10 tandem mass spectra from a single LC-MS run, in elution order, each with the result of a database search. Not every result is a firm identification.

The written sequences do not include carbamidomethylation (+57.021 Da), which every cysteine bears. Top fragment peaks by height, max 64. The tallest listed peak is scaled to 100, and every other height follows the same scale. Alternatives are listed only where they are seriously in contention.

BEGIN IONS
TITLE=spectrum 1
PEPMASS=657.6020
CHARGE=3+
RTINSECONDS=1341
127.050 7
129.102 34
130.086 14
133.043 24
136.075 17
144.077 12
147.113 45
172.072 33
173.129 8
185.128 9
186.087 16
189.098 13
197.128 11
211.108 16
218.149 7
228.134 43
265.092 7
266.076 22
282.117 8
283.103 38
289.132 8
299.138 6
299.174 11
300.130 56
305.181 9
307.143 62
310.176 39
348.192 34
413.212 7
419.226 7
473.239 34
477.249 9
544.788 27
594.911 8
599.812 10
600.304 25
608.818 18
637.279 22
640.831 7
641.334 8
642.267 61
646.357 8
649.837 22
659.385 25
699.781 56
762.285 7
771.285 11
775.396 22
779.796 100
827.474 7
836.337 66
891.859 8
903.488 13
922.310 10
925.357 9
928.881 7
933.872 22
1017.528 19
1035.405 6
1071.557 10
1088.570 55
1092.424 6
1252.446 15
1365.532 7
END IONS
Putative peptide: NGQICN(deam)GRGTCDCGICK - almost certain
PTMs: deamidation on N6
Elemental formula: C73H123N27O29S4
Explained intensity: 51%
Cleavages seen: 10 of 16
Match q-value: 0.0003
Protein match: Integrin beta (LOC127368572, A0A8P4KS23)
Species: Dicentrarchus labrax
Neutral mass: 1969.784 Da
Order not shown by the fragments: G7-D12, G14-I15
Assigned peaks: [(147.113, "y1 +K"), (307.143, "y2 +C"), (477.249, "y4 +GI"), (637.279, "y5 +C"), (642.267, "y11++"), (699.781, "y12++ +N(deam)"), (779.796, "y13++ +C"), (836.337, "y14++ +I"), (928.881, "y16++ +GQ"), (172.072, "b2 +NG"), (300.130, "b3 +Q"), (413.212, "b4 +I"), (129.102, "y1-H2O"), (130.086, "y1-NH3"), (289.132, "y2-H2O"), (771.285, "y13-NH3++"), (891.859, "y15-NH3++"), (282.117, "b3-H2O"), (283.103, "b3-NH3"), (144.077, "a2"), (186.087, "internal-GQ"), (133.043, "imm C(cam)")]

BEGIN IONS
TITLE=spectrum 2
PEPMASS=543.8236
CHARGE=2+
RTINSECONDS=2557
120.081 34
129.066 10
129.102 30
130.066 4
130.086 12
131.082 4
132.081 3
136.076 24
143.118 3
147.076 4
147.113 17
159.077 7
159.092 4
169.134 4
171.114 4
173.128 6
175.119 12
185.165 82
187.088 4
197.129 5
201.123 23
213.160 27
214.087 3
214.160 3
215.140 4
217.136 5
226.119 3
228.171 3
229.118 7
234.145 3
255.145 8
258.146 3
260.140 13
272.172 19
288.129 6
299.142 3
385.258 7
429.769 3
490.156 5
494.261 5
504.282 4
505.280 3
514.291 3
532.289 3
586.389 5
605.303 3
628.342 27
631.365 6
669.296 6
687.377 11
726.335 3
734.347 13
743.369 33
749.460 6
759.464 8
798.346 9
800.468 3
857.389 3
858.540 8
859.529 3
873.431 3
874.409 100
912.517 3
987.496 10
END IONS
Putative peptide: DIVKLELEK - more likely than not
Neutral mass: 1085.633 Da
Assigned peaks: [(147.113, "y1 +K"), (631.365, "y5"), (759.464, "y6 +K"), (858.540, "y7 +V"), (429.769, "y7++"), (229.118, "b2 +DI"), (129.102, "y1-H2O"), (130.086, "y1-NH3"), (258.146, "y2-H2O"), (201.123, "a2")]

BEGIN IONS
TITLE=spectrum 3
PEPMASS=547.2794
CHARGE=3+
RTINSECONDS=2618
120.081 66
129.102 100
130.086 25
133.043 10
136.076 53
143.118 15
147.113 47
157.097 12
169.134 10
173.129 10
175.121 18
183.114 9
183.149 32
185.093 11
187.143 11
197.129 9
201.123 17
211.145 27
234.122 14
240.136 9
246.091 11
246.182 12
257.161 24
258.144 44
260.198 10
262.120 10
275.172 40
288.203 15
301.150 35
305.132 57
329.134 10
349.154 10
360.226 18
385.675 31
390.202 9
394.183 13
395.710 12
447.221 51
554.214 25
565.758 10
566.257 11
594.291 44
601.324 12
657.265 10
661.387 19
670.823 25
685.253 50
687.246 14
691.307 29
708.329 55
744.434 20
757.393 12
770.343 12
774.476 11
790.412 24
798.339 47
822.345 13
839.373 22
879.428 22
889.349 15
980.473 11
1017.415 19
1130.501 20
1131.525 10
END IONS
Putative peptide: LSVPIIQN(deam)SQCSHR - about even or LSVPIIQNSQ(deam)CSHR - less likely
The site of the modification is ambiguous.
Neutral mass: 1638.816 Da
Assigned peaks for the first candidate: [(175.121, "y1 +R"), (1017.415, "y8"), (1130.501, "y9 +I"), (565.758, "y9++"), (670.823, "y11++ +PI"), (201.123, "b2 +LS"), (183.114, "b2-H2O"), (173.129, "a2"), (133.043, "imm C(cam)"), (566.257, "y9++ iso1")]

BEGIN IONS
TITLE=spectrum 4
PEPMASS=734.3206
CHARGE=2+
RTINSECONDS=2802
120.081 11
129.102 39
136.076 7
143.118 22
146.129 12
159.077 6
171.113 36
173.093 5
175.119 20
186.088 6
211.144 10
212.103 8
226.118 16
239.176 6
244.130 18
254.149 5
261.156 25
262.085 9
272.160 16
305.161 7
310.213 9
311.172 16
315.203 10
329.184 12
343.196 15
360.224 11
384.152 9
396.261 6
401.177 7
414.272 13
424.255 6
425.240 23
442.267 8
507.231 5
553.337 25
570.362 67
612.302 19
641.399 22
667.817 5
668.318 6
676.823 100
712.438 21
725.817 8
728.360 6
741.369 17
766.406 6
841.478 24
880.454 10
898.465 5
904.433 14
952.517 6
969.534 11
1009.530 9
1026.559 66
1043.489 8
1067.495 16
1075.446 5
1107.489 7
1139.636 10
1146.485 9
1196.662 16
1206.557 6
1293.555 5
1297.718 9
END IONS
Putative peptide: TCVN(deam)GEWIGQM(ox)R - about even
Neutral mass: 1466.627 Da
Assigned peaks: [(175.119, "y1 +R"), (507.231, "y4 +GQM(ox)"), (1107.489, "y9"), (1206.557, "y10 +V"), (262.085, "b2 +TC"), (1146.485, "b10"), (1043.489, "y9-CH4SO")]

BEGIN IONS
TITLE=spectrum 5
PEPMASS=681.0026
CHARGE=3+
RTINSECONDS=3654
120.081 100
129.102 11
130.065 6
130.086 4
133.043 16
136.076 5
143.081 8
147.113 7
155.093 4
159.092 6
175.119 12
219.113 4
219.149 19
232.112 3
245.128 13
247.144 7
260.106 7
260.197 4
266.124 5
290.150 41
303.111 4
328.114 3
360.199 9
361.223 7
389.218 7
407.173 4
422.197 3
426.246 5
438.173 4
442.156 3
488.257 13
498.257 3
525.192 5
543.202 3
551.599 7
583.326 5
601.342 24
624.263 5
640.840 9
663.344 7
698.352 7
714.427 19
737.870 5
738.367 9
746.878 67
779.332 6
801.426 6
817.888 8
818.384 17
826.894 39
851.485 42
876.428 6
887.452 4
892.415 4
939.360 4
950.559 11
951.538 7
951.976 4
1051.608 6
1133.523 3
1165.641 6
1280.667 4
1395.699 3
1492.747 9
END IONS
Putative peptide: AAFVCPDDNTVHIIQGQR - almost certain
PTMs: only the fixed ones
Elemental formula: C87H137N27O28S
Explained intensity: 80%
Cleavages seen: 15 of 17
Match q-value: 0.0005
Neutral mass: 2039.986 Da
Order not shown by the fragments: G16-Q17
Assigned peaks: [(175.119, "y1 +R"), (360.199, "y3 +GQ"), (488.257, "y4 +Q"), (601.342, "y5 +I"), (714.427, "y6 +I"), (851.485, "y7 +H"), (426.246, "y7++"), (950.559, "y8 +V"), (1051.608, "y9 +T"), (1165.641, "y10 +N"), (583.326, "y10++"), (1280.667, "y11 +D"), (640.840, "y11++"), (1395.699, "y12 +D"), (698.352, "y12++"), (1492.747, "y13 +P"), (746.878, "y13++"), (826.894, "y14++ +C"), (876.428, "y15++ +V"), (143.081, "b2 +AA"), (290.150, "b3 +F"), (389.218, "b4 +V"), (737.870, "y13-H2O++"), (738.367, "y13-NH3++"), (817.888, "y14-H2O++"), (818.384, "y14-NH3++"), (361.223, "a4"), (219.113, "internal-AF"), (219.149, "internal-FV-CO"), (232.112, "internal-VC-CO"), (247.144, "internal-FV"), (260.106, "internal-VC"), (328.114, "internal-PDD"), (407.173, "internal-FVC"), (442.156, "internal-PDDN"), (543.202, "internal-PDDNT"), (120.081, "imm F"), (133.043, "imm C(cam)")]

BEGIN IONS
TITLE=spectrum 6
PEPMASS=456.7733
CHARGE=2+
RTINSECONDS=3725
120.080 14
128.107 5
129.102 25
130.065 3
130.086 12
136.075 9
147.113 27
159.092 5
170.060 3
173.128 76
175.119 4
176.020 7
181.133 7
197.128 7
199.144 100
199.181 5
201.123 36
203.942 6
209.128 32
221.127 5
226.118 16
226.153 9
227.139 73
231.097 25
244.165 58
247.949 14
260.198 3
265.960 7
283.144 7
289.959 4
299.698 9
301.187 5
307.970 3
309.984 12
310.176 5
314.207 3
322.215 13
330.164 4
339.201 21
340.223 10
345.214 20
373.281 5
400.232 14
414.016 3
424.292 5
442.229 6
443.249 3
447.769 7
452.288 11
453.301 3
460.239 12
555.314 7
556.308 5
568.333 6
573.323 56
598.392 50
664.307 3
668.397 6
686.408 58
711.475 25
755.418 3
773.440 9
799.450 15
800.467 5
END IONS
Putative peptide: (+26)-LSIIDTPK - more likely than not
Neutral mass: 911.532 Da
Assigned peaks: [(147.113, "y1 +K"), (244.165, "y2 +P"), (345.214, "y3 +T"), (460.239, "y4 +D"), (573.323, "y5 +I"), (686.408, "y6 +I"), (773.440, "y7 +S"), (227.139, "b2 +(+26)-LS"), (340.223, "b3 +I"), (568.333, "b5 +ID"), (129.102, "y1-H2O"), (130.086, "y1-NH3"), (226.153, "y2-H2O"), (442.229, "y4-H2O"), (555.314, "y5-H2O"), (668.397, "y6-H2O"), (209.128, "b2-H2O"), (322.215, "b3-H2O"), (199.144, "a2"), (447.769, "p-H2O++"), (173.128, "internal-SI-CO"), (201.123, "internal-SI"), (314.207, "internal-SII"), (330.164, "internal-IDT"), (443.249, "internal-IIDT")]

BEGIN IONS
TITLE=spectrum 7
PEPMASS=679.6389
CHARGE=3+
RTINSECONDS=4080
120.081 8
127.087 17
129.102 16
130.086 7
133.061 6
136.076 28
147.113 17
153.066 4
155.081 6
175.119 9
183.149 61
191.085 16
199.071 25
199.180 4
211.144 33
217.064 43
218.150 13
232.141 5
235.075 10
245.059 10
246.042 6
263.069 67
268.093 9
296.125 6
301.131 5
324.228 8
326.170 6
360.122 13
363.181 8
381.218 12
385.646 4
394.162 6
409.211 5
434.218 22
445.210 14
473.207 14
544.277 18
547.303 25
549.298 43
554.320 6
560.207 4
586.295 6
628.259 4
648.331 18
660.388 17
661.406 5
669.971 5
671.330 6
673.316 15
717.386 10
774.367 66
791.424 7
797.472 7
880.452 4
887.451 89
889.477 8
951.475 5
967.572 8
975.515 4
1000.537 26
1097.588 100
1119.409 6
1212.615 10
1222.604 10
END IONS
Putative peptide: GPQYYHYESPMILAMGR with an aluminium ion in place of three protons (+23.958 Da); the site is not settled - about even
Neutral mass: 2035.895 Da
Assigned peaks: [(175.119, "y1 +R"), (232.141, "y2 +G"), (363.181, "y3 +M"), (434.218, "y4 +A"), (547.303, "y5 +L"), (660.388, "y6 +I"), (791.424, "y7 +M"), (975.515, "y9 +SP"), (155.081, "b2 +GP"), (127.087, "a2"), (136.076, "imm Y")]

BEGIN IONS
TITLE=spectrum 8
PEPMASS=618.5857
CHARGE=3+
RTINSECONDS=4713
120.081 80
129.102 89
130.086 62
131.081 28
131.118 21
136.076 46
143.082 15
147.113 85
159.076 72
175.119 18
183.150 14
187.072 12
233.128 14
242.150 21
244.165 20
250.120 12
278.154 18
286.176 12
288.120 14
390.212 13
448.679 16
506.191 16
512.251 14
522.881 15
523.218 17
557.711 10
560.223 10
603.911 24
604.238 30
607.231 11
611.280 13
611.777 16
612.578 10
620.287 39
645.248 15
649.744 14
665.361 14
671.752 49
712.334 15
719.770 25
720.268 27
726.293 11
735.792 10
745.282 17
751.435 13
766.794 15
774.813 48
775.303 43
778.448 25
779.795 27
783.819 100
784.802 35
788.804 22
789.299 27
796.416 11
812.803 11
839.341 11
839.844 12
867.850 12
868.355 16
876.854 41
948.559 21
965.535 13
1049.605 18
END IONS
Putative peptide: TGEPMLQESMAEFSMK with a calcium ion in place of two protons (+37.947 Da); the site is not settled - about even
Neutral mass: 1852.735 Da
Assigned peaks: [(147.113, "y1 +K"), (278.154, "y2 +M"), (512.251, "y4 +FS"), (712.334, "y6 +AE"), (783.819, "y13++"), (522.881, "y13+++"), (876.854, "y15++ +GE"), (159.076, "b2 +TG"), (288.120, "b3 +E"), (129.102, "y1-H2O"), (130.086, "y1-NH3"), (726.293, "y12-H2O++"), (774.813, "y13-H2O++"), (775.303, "y13-NH3++"), (839.341, "y14-H2O++"), (867.850, "y15-H2O++"), (611.280, "b6-H2O"), (131.081, "a2"), (612.578, "p-H2O+++"), (187.072, "internal-GE"), (242.150, "internal-LQ"), (120.081, "imm F"), (523.218, "y13+++ iso1"), (839.844, "y14-H2O++ iso1"), (868.355, "y15-H2O++ iso1")]

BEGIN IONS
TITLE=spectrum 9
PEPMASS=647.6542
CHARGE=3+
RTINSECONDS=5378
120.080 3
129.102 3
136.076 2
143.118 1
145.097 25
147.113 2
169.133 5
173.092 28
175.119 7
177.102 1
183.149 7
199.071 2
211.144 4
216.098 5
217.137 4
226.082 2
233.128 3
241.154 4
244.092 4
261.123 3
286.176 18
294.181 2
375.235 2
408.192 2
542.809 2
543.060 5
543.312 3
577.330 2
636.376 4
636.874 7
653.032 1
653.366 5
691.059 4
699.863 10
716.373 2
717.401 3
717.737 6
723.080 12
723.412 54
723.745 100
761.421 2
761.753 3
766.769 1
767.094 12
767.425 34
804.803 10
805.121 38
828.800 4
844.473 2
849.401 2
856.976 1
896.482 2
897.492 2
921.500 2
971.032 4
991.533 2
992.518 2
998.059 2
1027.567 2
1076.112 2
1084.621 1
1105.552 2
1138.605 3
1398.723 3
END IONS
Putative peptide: NEEGIPYFFKGDHLFK - highly likely
PTMs: none
Elemental formula: C93H129N21O25
Explained intensity: 9%
Cleavages seen: 8 of 15
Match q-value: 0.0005
Neutral mass: 1939.941 Da
Order not shown by the fragments: N1-E2, E3-I5, P6-Y7, G11-L14
Assigned peaks: [(147.113, "y1 +K"), (294.181, "y2 +F"), (716.373, "y6"), (844.473, "y7 +K"), (991.533, "y8 +F"), (1138.605, "y9 +F"), (1398.723, "y11 +PY"), (699.863, "y11++"), (244.092, "b2 +NE"), (129.102, "y1-H2O"), (226.082, "b2-H2O"), (216.098, "a2"), (120.080, "imm F"), (136.076, "imm Y")]

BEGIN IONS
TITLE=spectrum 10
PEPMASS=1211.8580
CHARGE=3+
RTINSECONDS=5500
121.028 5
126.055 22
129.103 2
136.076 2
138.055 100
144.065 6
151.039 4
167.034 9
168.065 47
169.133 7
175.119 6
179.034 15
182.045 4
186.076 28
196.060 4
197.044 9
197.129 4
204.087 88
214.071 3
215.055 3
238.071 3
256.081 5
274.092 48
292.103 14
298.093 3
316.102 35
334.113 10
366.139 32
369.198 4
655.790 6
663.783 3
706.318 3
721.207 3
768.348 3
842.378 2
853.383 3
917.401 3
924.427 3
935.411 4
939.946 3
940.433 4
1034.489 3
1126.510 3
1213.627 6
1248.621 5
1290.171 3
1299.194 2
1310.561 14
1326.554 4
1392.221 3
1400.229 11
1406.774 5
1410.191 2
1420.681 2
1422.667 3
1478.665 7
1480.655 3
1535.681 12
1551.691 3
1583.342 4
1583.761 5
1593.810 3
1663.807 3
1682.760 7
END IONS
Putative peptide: TTGCSLSEVVDM(ox)DGDGNPVFGPAPSSDAFAAEMER with an M+1 precursor - highly likely
PTMs: oxidation on M12
Elemental formula: C150H230N40O59S3
Explained intensity: 11%
Cleavages seen: 11 of 34
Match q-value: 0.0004
Protein match: Vitellogenin domain-containing protein (apobb.1, A0A8C4GX89)
Species: Dicentrarchus labrax
Neutral mass: 3632.552 Da (M+1 peak)
Order not shown by the fragments: T1-V9, D11-N17, P18-V19, P22-A23, P24-D27, A30-E34
Assigned peaks: [(175.119, "y1 +R"), (706.318, "y6"), (853.383, "y7 +F"), (924.427, "y8 +A"), (1310.561, "y12"), (655.790, "y12++"), (1478.665, "y14 +PA"), (1535.681, "y15 +G"), (768.348, "y15++"), (1682.760, "y16 +F"), (939.946, "y18++ +PV"), (935.411, "b9"), (1034.489, "b10 +V"), (917.401, "b9-H2O")]

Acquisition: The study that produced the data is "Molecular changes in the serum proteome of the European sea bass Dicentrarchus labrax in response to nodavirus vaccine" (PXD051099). Organism(s): Dicentrarchus labrax. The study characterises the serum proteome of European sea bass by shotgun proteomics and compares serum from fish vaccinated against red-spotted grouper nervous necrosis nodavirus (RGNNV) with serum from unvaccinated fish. Sample details: material: blood serum. Protease used: trypsin. The instrument used was Orbitrap Exploris 480.